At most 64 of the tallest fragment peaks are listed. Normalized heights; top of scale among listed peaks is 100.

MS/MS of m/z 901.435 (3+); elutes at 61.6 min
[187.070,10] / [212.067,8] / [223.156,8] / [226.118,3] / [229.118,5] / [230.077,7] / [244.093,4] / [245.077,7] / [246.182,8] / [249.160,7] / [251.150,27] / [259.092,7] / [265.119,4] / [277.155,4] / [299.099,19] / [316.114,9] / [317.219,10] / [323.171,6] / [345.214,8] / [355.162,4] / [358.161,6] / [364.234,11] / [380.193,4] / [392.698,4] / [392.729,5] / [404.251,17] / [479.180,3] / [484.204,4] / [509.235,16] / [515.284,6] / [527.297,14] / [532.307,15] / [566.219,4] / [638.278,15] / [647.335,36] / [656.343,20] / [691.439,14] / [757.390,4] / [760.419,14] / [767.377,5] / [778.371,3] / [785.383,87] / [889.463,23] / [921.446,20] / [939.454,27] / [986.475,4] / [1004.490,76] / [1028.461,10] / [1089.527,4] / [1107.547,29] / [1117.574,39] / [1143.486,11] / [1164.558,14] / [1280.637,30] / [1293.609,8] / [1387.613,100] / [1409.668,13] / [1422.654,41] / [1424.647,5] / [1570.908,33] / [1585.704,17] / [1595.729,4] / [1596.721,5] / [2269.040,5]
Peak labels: y2 (246.182); y3 (317.219); y4 (404.251); y5 (532.307); y6 (647.335); y7 (760.419); y8 (889.463); y9 (1004.490); y10 (1117.574); y11 (1280.637); y12 (1409.668); y14 (1595.729); b2 (251.150); b3 (364.234); b4 (527.297); b5 (656.343); b6 (785.383); b8 (939.454); b10 (1107.547); b11 (1164.558); b12 (1293.609); b13 (1422.654); b14 (1585.704); y5-NH3 (515.284); y9-H2O (986.475); b6-H2O (767.377); b8-H2O (921.446); b10-H2O (1089.527); a2 (223.156); a6 (757.390); internal GE (187.070); internal GPA (226.118); internal ID (229.118); internal DQ (244.093); internal DE (245.077); internal LY-CO (249.160); internal EE (259.092); internal LY (277.155); internal GEE (316.114); internal PGPA (323.171); internal PAGE (355.162); internal IDE (358.161); internal PGPAG (380.193); internal GEEY (479.180); internal PAGEE (484.204); internal PGPAGE (509.235); y14 13C (1596.721)
Shortlist:
1) HLLYEEPGPAGEEYIDELDQSAVK | 99%
Mods: none | Elemental formula: C120H180N28O43 | Bonds covered: 19 of 23 | Protein: C2H2-type domain-containing protein (A0A5K4F108) | Position in protein: 670-693 | Species: Schistosoma mansoni

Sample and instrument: Sampled organism(s): Schistosoma mansoni. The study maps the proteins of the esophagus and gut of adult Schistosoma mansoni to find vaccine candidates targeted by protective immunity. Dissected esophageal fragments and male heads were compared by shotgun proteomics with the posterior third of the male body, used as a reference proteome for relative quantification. The enzyme used for digestion was trypsin.